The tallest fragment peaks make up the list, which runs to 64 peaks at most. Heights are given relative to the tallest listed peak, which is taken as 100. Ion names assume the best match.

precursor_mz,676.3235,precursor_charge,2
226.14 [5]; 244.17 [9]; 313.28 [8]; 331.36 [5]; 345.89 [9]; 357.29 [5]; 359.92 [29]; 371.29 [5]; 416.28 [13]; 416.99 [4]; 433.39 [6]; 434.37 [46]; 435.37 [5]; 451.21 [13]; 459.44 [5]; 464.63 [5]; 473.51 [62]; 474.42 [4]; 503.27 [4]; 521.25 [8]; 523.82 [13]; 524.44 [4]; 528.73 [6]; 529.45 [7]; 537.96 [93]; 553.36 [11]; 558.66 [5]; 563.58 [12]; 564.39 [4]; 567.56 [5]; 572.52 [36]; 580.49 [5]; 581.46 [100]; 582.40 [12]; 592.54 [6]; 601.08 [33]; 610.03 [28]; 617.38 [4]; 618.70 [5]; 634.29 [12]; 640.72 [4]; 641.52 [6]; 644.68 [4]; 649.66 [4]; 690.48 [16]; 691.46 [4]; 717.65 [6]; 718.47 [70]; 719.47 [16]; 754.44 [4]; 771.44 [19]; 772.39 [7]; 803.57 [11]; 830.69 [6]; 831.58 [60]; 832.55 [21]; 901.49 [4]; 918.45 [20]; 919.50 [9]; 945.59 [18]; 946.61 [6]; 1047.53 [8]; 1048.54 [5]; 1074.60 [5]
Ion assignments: 521.25 is y5 | 634.29 is y6 +L | 771.44 is y7 +H | 918.45 is y8 +F | 434.37 is b1 +(+304.21)-E | 581.46 is b2 +F | 718.47 is b3 +H | 831.58 is b4 +L | 416.28 is b4^2 | 945.59 is b5 +N | 473.51 is b5^2 | 1074.60 is b6 +E | 537.96 is b6^2 | 610.03 is b8^2 +SG | 503.27 is y5-18 | 617.38 is y6-17 | 754.44 is y7-17 | 901.49 is y8-17 | 553.36 is a2 | 690.48 is a3 | 803.57 is a4 | 435.37 is b1+i | 582.40 is b2+i | 719.47 is b3+i | 772.39 is y7+i | 832.55 is b4+i | 919.50 is y8+i | 946.61 is b5+i
Best hit: (+304.21)-EFHLNESGD
Chance of being right: 0.99
Lower-ranked matches: none found
Mods: an iTRAQ 8-plex tag on the N-terminus
Chemical formula: C51[13C]7H86N15[15N]O21
Calculated monoisotopic mass: 1350.6359 Da
Share of listed intensity explained: 70%
Cleavages seen: 7 of 8
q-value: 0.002
Measured neutral mass: 1350.632 Da
Cleavage: one end was not made by the enzyme

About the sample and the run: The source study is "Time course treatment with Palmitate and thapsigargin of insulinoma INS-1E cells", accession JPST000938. Sample organism: Rattus rattus. Recorded for this sample: material: INS-1E insulinoma cells; strain: INS-1E. Proteins were digested with trypsin. Mass spectrometer LTQ Orbitrap Velos, fragmentation CID. Low-resolution MS/MS; allow 0.5 m/z on fragment masses.